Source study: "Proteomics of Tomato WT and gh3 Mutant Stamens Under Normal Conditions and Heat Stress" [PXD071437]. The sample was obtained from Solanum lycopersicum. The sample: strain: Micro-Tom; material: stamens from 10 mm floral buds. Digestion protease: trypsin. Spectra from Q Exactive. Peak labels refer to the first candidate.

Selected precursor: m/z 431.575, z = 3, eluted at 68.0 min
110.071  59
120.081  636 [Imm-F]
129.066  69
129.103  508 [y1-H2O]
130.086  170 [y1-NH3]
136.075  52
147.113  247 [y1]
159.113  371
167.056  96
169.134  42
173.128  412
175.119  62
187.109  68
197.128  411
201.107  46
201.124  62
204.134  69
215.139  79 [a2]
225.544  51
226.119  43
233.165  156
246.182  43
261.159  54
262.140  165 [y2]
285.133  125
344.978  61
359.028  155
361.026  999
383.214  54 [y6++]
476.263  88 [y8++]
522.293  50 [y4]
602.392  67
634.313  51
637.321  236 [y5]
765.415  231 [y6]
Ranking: {"EIVSVKDFIDK": "high"}
PTMs: none | Taxon: Solanum lycopersicum | Order not fixed by the main ion series: E1-V3, S4-V5, F8-I9